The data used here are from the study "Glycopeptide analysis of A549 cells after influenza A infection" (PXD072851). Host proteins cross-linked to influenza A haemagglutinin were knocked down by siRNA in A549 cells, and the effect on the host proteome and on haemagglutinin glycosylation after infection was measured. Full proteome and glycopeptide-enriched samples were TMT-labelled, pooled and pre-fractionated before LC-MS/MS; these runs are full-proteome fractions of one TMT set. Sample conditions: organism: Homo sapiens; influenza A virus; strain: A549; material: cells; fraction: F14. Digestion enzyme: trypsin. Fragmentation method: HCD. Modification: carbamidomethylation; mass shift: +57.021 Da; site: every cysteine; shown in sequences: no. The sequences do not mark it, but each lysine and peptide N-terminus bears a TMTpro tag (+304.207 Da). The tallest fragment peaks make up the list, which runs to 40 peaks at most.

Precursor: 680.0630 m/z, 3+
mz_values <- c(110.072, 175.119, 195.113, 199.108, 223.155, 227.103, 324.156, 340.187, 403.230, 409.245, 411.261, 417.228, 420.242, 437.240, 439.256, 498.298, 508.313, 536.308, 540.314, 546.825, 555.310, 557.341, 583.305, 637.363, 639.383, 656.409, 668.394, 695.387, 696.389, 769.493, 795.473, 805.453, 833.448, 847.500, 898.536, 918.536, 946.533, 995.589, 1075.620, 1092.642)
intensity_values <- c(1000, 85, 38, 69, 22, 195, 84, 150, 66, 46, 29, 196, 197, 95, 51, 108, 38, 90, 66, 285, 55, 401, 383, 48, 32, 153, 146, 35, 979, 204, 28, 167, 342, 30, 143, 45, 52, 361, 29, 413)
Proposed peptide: DYLHLPPEIVPATLR
Reliability: 99%
Other candidates: n/a
Molecular formula: C89[13C]7H153N21[15N]2O25; Precursor error: +4.3 ppm; Intensity explained: 95%; Bond coverage: 11 of 14; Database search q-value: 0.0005; Source protein: Small ribosomal subunit protein eS10 (RPS10, P46783); Neutral mass: 2037.167 Da
Fragment assignments:
y1 +R	175.119
y5	557.341
y6 +V	656.409
y7 +I	769.493
y8 +E	898.536
y9 +P	995.589
y9++	498.298
y10 +P	1092.642
y10++	546.825
b1 +D	420.242
b2 +Y	583.305
b3 +L	696.389
b4 +H	833.448
b4++	417.228
b5 +L	946.533
y5-NH3	540.314
y6-NH3	639.383
y10-NH3	1075.620
a2	555.310
a3	668.394
a4	805.453
a5	918.536
internal-PP	195.113
internal-PE-CO	199.108
internal-PE	227.103
internal-PPE	324.156
internal-PEI	340.187
internal-LPPE	437.240
internal-PEIV	439.256
internal-PPEIV	536.308
H immonium	110.072